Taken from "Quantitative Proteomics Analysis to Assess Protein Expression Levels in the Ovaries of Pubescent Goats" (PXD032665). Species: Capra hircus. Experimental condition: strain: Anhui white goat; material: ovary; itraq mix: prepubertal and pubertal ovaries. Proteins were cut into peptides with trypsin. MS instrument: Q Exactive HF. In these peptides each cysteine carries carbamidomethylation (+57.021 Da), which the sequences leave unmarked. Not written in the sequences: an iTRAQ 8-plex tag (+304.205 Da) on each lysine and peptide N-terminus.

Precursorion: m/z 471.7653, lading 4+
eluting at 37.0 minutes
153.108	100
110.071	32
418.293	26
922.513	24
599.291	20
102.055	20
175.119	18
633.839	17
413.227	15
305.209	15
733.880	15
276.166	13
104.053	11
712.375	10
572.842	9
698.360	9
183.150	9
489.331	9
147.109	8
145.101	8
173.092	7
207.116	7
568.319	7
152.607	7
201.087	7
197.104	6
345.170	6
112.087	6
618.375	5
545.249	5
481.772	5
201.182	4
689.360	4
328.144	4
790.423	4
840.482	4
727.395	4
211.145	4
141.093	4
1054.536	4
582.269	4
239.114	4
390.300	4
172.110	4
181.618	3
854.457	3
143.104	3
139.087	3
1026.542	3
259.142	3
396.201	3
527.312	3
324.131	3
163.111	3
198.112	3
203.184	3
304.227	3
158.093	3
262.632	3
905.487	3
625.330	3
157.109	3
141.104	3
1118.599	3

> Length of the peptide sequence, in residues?
Residues: 14.

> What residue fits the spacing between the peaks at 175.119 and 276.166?
The peaks are 101.047 apart, matching threonine (T) with residue mass 101.048.

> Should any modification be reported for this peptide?
No modification to report.

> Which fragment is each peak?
[(175.12, "y(1)"), (276.17, "y(2)"), (413.23, "y(3)"), (207.12, "y(3)(2+)"), (599.29, "y(5)"), (712.38, "y(6)"), (922.51, "y(8)"), (568.32, "y(10)(2+)"), (633.84, "y(11)(2+)"), (698.36, "y(12)(2+)"), (733.88, "y(13)(2+)"), (418.29, "b(1)"), (489.33, "b(2)"), (618.38, "b(3)"), (481.77, "b(6)(2+)"), (157.11, "y(1)-18"), (158.09, "y(1)-17"), (259.14, "y(2)-17"), (396.20, "y(3)-17"), (198.11, "y(3)-18(2+)"), (262.63, "y(4)-18(2+)"), (582.27, "y(5)-17"), (905.49, "y(8)-17"), (1118.60, "y(10)-17"), (625.33, "y(11)-17(2+)"), (689.36, "y(12)-18(2+)"), (390.30, "a(1)"), (173.09, "internal AE-28"), (183.15, "internal PI-28"), (201.09, "internal AE"), (211.15, "internal PI"), (239.11, "internal HT"), (324.13, "internal GEH"), (345.17, "internal MGR"), (102.06, "immonium E"), (104.05, "immonium M"), (110.07, "immonium H"), (112.09, "immonium R-17")]

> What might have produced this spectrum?
IAEMGRPILGEHTR
Chance of being right: 0.99

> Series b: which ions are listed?
b1, b2, b3 and b6.

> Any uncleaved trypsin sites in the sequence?
There are none.